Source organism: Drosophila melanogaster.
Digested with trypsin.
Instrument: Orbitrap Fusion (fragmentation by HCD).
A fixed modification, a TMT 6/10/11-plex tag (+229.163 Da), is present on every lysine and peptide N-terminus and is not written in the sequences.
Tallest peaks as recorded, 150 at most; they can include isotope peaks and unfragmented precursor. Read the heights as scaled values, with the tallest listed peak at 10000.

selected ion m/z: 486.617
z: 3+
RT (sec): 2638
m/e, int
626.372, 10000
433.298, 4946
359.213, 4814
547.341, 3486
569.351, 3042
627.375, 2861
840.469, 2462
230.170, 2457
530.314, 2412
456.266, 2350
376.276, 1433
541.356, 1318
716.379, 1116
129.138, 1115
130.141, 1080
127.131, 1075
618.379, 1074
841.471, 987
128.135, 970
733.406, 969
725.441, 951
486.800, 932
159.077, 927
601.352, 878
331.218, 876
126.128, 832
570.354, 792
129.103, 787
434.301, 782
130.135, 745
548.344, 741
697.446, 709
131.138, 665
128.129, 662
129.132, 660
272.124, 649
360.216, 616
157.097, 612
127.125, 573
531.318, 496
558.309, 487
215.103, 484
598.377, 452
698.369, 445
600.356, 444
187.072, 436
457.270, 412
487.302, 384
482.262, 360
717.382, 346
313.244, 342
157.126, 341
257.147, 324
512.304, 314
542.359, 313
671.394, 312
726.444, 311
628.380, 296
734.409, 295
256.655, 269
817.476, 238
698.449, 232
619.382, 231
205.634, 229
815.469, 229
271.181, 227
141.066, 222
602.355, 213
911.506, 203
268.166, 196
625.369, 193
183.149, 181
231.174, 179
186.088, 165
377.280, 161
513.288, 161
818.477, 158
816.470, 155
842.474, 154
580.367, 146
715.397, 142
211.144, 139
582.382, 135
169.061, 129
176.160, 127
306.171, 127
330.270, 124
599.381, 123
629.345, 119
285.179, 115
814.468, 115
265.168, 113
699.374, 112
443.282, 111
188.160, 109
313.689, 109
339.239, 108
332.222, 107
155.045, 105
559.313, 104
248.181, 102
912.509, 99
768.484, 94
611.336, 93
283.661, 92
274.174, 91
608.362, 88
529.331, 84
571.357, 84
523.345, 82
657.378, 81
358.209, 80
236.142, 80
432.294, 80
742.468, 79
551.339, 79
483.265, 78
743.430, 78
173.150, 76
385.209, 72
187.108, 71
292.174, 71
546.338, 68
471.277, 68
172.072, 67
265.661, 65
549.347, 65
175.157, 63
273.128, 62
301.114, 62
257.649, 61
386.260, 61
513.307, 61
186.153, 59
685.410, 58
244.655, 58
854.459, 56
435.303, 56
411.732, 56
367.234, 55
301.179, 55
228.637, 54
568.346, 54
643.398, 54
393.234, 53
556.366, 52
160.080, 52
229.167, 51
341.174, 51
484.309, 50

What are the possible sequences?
{"EPLGVDANGK": 0.99}

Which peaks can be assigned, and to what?
- 126.128: tag reporter
- 127.125: tag reporter
- 127.131: tag reporter
- 128.129: tag reporter
- 128.135: tag reporter
- 129.103: int. GV-CO
- 129.132: tag reporter
- 129.138: tag reporter
- 130.135: tag reporter
- 130.141: tag reporter
- 131.138: tag reporter
- 157.097: int. GV
- 159.077: int. DA-CO
- 160.080: int. DA-CO iso1
- 172.072: int. NG
- 183.149: int. PL-CO
- 186.088: int. AN
- 187.072: int. DA
- 187.108: int. VD-CO
- 211.144: int. PL
- 215.103: int. VD
- 230.170: cleaved tag
- 231.174: cleaved tag iso1
- 265.661: y3-NH3^2
- 268.166: int. PLG
- 272.124: int. GVD
- 273.128: int. GVD iso1
- 274.174: y3^2
- 301.114: int. DAN
- 301.179: y4-NH3^2
- 331.218: a1
- 332.222: a1 iso1
- 359.213: b1
- 360.216: b1 iso1
- 367.234: int. PLGV
- 376.276: y1
- 377.280: y1 iso1
- 385.209: int. LGVD
- 433.298: y2
- 434.301: y2 iso1
- 435.303: y2 iso2
- 456.266: b2
- 457.270: b2 iso1
- 482.262: int. PLGVD
- 483.265: int. PLGVD iso1
- 529.331: y3-H2O
- 530.314: y3-NH3
- 531.318: y3-NH3 iso1
- 541.356: a3
- 542.359: a3 iso1
- 547.341: y3
- 548.344: y3 iso1
- 549.347: y3 iso2
- 551.339: b3-H2O
- 569.351: b3
- 570.354: b3 iso1
- 571.357: b3 iso2
- 598.377: a4
- 599.381: a4 iso1
- 601.352: y4-NH3
- 602.355: y4-NH3 iso1
- 608.362: b4-H2O
- 618.379: y4
- 619.382: y4 iso1
- 626.372: b4
- 627.375: b4 iso1
- 628.380: b4 iso2
- 697.446: a5
- 698.449: a5 iso1
- 715.397: y5-H2O
- 716.379: y5-NH3
- 717.382: y5-NH3 iso1
- 725.441: b5
- 726.444: b5 iso1
- 733.406: y5
- 734.409: y5 iso1
- 814.468: y6-H2O
- 840.469: b6
- 841.471: b6 iso1
- 842.474: b6 iso2
- 911.506: b7
- 912.509: b7 iso1

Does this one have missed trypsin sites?
The peptide contains none.

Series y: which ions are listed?
y1, y2, y3, y4 and y5.

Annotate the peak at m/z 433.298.
The ion at m/z 433.298 is y2, corresponding to the last 2 residues (GK), charge 1+.